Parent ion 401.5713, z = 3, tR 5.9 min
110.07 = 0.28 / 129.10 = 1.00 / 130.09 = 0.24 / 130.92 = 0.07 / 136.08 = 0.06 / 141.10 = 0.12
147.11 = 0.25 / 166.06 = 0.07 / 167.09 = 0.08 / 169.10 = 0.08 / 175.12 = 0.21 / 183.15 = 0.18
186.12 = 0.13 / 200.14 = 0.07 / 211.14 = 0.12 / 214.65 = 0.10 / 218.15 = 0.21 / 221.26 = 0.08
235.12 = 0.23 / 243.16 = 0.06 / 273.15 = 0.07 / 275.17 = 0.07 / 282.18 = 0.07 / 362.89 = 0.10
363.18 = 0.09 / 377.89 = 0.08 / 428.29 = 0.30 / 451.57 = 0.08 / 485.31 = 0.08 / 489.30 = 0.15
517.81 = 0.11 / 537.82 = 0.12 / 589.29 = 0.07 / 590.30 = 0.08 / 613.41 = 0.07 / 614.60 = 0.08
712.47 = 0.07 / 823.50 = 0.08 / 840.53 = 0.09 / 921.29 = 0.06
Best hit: (cam)-APHQVGKPIAK
How sure: 55%
Close rivals: APH(cam)QVGKPIAK, 20%; none of these, 25%
The site of the modification is ambiguous.
Ions assigned (first sequence):
110.07 = 0.28 Imm-H / 129.10 = 1.00 y1-H2O / 130.09 = 0.24 y1-NH3 / 130.92 = 0.07 unassigned / 136.08 = 0.06 unassigned / 141.10 = 0.12 unassigned
147.11 = 0.25 y1 / 166.06 = 0.07 unassigned / 167.09 = 0.08 unassigned / 169.10 = 0.08 unassigned / 175.12 = 0.21 unassigned / 183.15 = 0.18 unassigned
186.12 = 0.13 unassigned / 200.14 = 0.07 y2-H2O / 211.14 = 0.12 unassigned / 214.65 = 0.10 y4 2+ / 218.15 = 0.21 y2 / 221.26 = 0.08 unassigned
235.12 = 0.23 unassigned / 243.16 = 0.06 unassigned / 273.15 = 0.07 unassigned / 275.17 = 0.07 unassigned / 282.18 = 0.07 int. PIA / 362.89 = 0.10 unassigned
363.18 = 0.09 b3 / 377.89 = 0.08 unassigned / 428.29 = 0.30 y4 / 451.57 = 0.08 unassigned / 485.31 = 0.08 unassigned / 489.30 = 0.15 y9 2+
517.81 = 0.11 unassigned / 537.82 = 0.12 y10 2+ / 589.29 = 0.07 unassigned / 590.30 = 0.08 b5 / 613.41 = 0.07 y6 / 614.60 = 0.08 unassigned
712.47 = 0.07 y7 / 823.50 = 0.08 y8-NH3 / 840.53 = 0.09 y8 / 921.29 = 0.06 unassigned

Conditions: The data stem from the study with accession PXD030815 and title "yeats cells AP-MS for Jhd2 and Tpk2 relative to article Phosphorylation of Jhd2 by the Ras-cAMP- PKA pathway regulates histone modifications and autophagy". The sample was prepared from Saccharomyces cerevisiae. The sample: material: affinity-purified protein complexes from cell lysate; medium: YPD rich medium; time: grown to OD600 1.0; extract: anti-FLAG or IgG bead affinity purification, on-bead trypsin digest. Digestion enzyme: trypsin. Mass spectrometer Q Exactive HF, fragmentation HCD.